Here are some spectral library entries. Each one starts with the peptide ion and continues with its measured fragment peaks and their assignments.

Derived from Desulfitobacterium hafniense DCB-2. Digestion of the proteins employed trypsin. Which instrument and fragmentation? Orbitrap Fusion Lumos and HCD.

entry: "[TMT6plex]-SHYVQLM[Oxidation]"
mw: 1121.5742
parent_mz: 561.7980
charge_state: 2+
mz_values: [100.113, 101.072, 102.056, 110.072, 116.071, 136.073, 136.077, 146.082, 149.028, 166.054, 173.130, 175.120, 176.161, 178.252, 182.129, 196.146, 197.130, 214.156, 215.140, 227.636, 230.172, 230.179, 235.146, 242.151, 269.101, 273.214, 279.139, 295.170, 309.168, 315.262, 317.205, 325.189, 344.705, 358.703, 367.216, 376.278, 385.290, 393.236, 422.732, 426.269, 436.253, 440.250, 454.264, 473.333, 475.346, 487.312, 515.341, 528.260, 528.848, 529.851, 582.134, 589.333, 617.329, 638.794, 658.420, 688.405, 716.397, 733.422, 816.460, 844.458, 900.563, 901.570, 1054.707, 1107.880]
intensity_values: [0.09, 0.08, 0.05, 0.65, 0.12, 0.05, 0.67, 0.10, 0.05, 0.42, 0.08, 0.11, 0.06, 0.11, 0.04, 0.06, 0.06, 0.07, 0.10, 0.06, 0.53, 0.05, 0.04, 0.06, 0.06, 0.06, 0.14, 0.07, 0.31, 0.04, 0.16, 0.06, 0.11, 0.12, 0.05, 0.19, 0.05, 0.06, 0.13, 0.19, 0.07, 0.05, 1.00, 0.05, 0.05, 0.06, 0.06, 0.04, 0.15, 0.49, 0.05, 0.24, 0.68, 0.05, 0.05, 0.09, 0.32, 0.06, 0.06, 0.11, 0.07, 0.10, 0.05, 0.05]
ann: [null, "immonium Q", "y1-CH4SO", "immonium H", null, null, "immonium Y", null, null, "y1", null, null, null, null, null, null, null, "internal QL-CO", "y2-CH4SO", null, "tag ion", null, null, "internal QL", null, null, "y2", null, null, null, "b1", null, null, "b4++", null, null, null, null, "b5++", "a2", "b2-H2O", null, "b2", null, null, null, null, "internal HYVQ", null, null, null, "a3", "b3", null, null, "a4", "b4", null, "a5", "b5", null, null, null, null]
Match probability: 0.99

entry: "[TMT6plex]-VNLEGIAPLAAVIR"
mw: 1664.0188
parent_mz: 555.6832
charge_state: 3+
mz_values: [101.071, 102.056, 116.071, 120.081, 133.087, 136.076, 136.386, 137.109, 141.103, 143.119, 144.082, 146.632, 175.120, 178.250, 178.256, 183.150, 185.129, 190.547, 197.129, 209.774, 211.039, 211.145, 212.975, 217.099, 230.171, 233.698, 242.151, 248.182, 256.178, 271.178, 282.183, 301.244, 329.241, 344.215, 353.221, 370.247, 376.279, 442.326, 443.285, 452.289, 456.341, 458.311, 528.374, 529.349, 615.370, 642.435, 657.419, 659.638, 685.412, 709.665, 721.413, 723.346, 736.782, 739.486, 742.434, 810.523, 811.351, 815.522, 827.523, 855.520, 926.554, 976.050, 1042.712, 1625.502]
intensity_values: [0.03, 0.10, 0.05, 0.05, 0.04, 0.08, 0.03, 0.03, 0.05, 0.10, 0.04, 0.04, 0.13, 0.38, 0.27, 0.48, 0.04, 0.03, 0.12, 0.04, 0.04, 0.08, 0.04, 0.06, 0.23, 0.04, 0.05, 1.00, 0.04, 0.06, 0.12, 0.05, 0.12, 0.05, 0.15, 0.16, 0.09, 0.10, 0.21, 0.05, 0.08, 0.11, 0.10, 0.30, 0.13, 0.18, 0.06, 0.05, 0.23, 0.05, 0.10, 0.05, 0.04, 0.76, 0.82, 0.14, 0.07, 0.07, 0.09, 0.16, 0.11, 0.05, 0.05, 0.05]
ann: [null, "immonium E", null, null, null, null, null, null, null, null, null, null, "y1", null, null, "internal PL-CO", "internal IA", null, null, null, null, "internal PL", null, null, "tag ion", null, "internal GIA", null, null, "y2-NH3", "internal IAP", "a1", "b1", null, "internal APLA", "y7++", null, null, "b2", "internal PLAAV", null, "y4", "a3", "y5", null, "y6", "a4", null, "b4", null, null, null, null, "y7", "b5", "y8", null, null, "a6", "b6", "b7", null, null, null]
Match probability: 0.99

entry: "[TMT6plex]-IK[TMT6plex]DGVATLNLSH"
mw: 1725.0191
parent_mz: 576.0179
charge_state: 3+
mz_values: [110.072, 120.082, 156.078, 178.254, 179.094, 187.145, 197.105, 200.141, 225.100, 228.136, 230.172, 243.111, 315.262, 329.184, 343.257, 356.195, 372.283, 408.276, 436.787, 459.244, 472.324, 485.259, 486.322, 507.843, 521.840, 550.351, 558.367, 563.359, 570.348, 572.365, 598.344, 607.395, 614.909, 615.411, 619.902, 620.403, 628.907, 629.408, 658.417, 663.419, 663.918, 671.931, 672.433, 677.423, 685.429, 685.929, 686.430, 686.923, 711.427, 742.473, 742.972, 777.481, 786.492, 815.545, 943.639, 971.635, 1042.672, 1125.709, 1126.710, 1143.721, 1212.722, 1213.722, 1370.846, 1371.846]
intensity_values: [0.45, 0.03, 1.00, 0.06, 0.02, 0.03, 0.04, 0.03, 0.19, 0.06, 0.13, 0.30, 0.03, 0.02, 0.04, 0.03, 0.02, 0.35, 0.10, 0.03, 0.16, 0.02, 0.20, 0.05, 0.33, 0.07, 0.10, 0.29, 0.02, 0.46, 0.03, 0.03, 0.07, 0.09, 0.09, 0.10, 0.21, 0.28, 0.03, 0.03, 0.05, 0.07, 0.08, 0.03, 0.02, 0.48, 0.80, 0.03, 0.03, 0.03, 0.08, 0.04, 0.03, 0.04, 0.04, 0.04, 0.06, 0.02, 0.03, 0.05, 0.02, 0.05, 0.03, 0.04]
ann: ["immonium H", null, "y1", null, null, null, null, "internal LN-CO", "y2-H2O", "internal LN", "tag ion", "y2", "a1", "internal TLN", "b1", "y3", null, "b3++", "b4++", null, null, null, "b5++", null, "b6++", null, null, "b7-H2O++", "prec-NH3+++", "b7++", null, null, null, null, "b8-H2O++", "b8-H2O++ 13C", "b8++", "b8++ 13C", null, null, null, null, null, null, null, "b9++", "b9++ 13C", null, null, "b10++", null, "b11-NH3++", null, "b3", "a5", "b5", "b6", "b7-H2O", "b7-H2O 13C", "b7", null, null, "b9", "b9 13C"]
Match probability: 0.99

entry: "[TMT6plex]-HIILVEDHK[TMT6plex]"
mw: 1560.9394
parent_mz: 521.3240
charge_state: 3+
mz_values: [110.072, 156.078, 173.150, 176.161, 180.078, 184.119, 185.166, 188.161, 199.181, 201.124, 209.104, 213.161, 225.099, 227.177, 229.119, 230.171, 236.068, 240.662, 253.094, 257.173, 271.105, 283.207, 297.168, 297.204, 305.681, 313.246, 314.686, 330.272, 339.236, 353.747, 355.211, 364.127, 367.232, 370.203, 376.278, 379.208, 382.138, 386.262, 428.743, 452.321, 479.333, 480.317, 485.285, 485.787, 513.338, 515.989, 565.406, 593.401, 610.355, 628.366, 678.491, 706.486, 739.399, 757.409, 805.555, 856.478, 934.598, 935.602, 969.563, 970.566, 1049.626, 1050.629, 1082.648, 1083.651]
intensity_values: [0.28, 0.05, 0.03, 0.04, 0.02, 0.03, 0.07, 0.02, 0.04, 0.02, 0.03, 0.03, 0.05, 0.04, 0.02, 0.54, 0.03, 0.07, 0.08, 0.33, 0.02, 0.24, 0.05, 0.16, 0.04, 0.02, 0.10, 0.02, 0.10, 0.09, 0.03, 0.02, 0.77, 0.11, 0.67, 0.05, 0.03, 0.03, 0.05, 0.10, 0.02, 1.00, 0.02, 0.02, 0.68, 0.04, 0.06, 0.78, 0.02, 0.22, 0.05, 0.42, 0.11, 0.28, 0.08, 0.15, 0.03, 0.04, 0.06, 0.06, 0.08, 0.10, 0.03, 0.04]
ann: ["immonium H", null, null, null, null, "b1++", "internal LV-CO", null, "internal II-CO", "internal VE-CO", null, "internal LV", "internal DH-CO", "internal II", "internal VE", "tag ion", null, "b2++", "internal DH", "y2++", null, null, null, "b3++", "y3-H2O++", null, "y3++", null, "a1", "b4++", null, "internal EDH-H2O", "b1", "y4-H2O++", "y1", "y4++", "internal EDH", null, "y5++", "a2", null, "b2", "y6++", "y6++ 13C", "y2", null, "a3", "b3", "y3-H2O", "y3", "a4", "b4", "y4-H2O", "y4", "b5", "y5", "b6", null, "y6", "y6 13C", "b7", "b7 13C", "y7", "y7 13C"]
Match probability: 0.99

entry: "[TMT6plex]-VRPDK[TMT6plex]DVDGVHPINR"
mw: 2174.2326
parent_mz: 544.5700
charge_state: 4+
mz_values: [110.072, 175.120, 178.248, 178.255, 183.150, 211.145, 221.097, 230.171, 235.120, 235.157, 243.175, 250.155, 255.110, 272.137, 289.164, 309.679, 318.684, 325.189, 349.216, 351.679, 366.581, 367.232, 376.278, 390.576, 396.730, 402.248, 433.300, 437.229, 461.941, 480.949, 482.275, 499.302, 504.640, 506.796, 513.971, 523.348, 540.566, 550.327, 559.658, 567.859, 577.348, 585.360, 590.330, 634.896, 636.362, 643.406, 649.701, 673.379, 683.894, 685.386, 689.399, 692.408, 697.424, 712.406, 720.919, 747.944, 756.456, 761.940, 770.453, 792.452, 824.986, 838.982, 933.014, 1006.548]
intensity_values: [0.79, 0.16, 0.04, 0.13, 0.10, 0.06, 0.12, 0.23, 0.04, 0.04, 0.03, 0.09, 0.05, 0.10, 0.08, 0.05, 0.12, 0.04, 0.09, 0.03, 0.04, 0.04, 0.09, 0.20, 0.03, 0.12, 0.05, 0.03, 0.21, 0.11, 0.10, 1.00, 0.16, 0.03, 0.04, 0.06, 0.04, 0.10, 0.05, 0.05, 0.04, 0.10, 0.03, 0.03, 0.09, 0.05, 0.03, 0.11, 0.07, 0.03, 0.04, 0.28, 0.08, 0.08, 0.37, 0.07, 0.31, 0.03, 0.17, 0.12, 0.05, 0.04, 0.03, 0.06]
ann: ["immonium H", "y1", null, null, "internal PI-CO", "internal PI", null, "tag ion", "internal HP", null, "b2++", "y4++", null, "y2-NH3", "y2", null, "y5++", "internal PIN", "b4++", null, null, null, null, "b6+++", "y7++", "y3", null, null, "b8+++", "b9+++", "y4-NH3", "y4", null, null, "b10+++", null, null, null, "b11+++", null, null, "b6++", null, "b7++", "y5", null, null, null, "b8-NH3++", null, null, "b8++", "b4", "b9-NH3++", "b9++", null, null, "b10-NH3++", "b10++", "y7", null, "b11++", null, "y9"]
Match probability: 0.99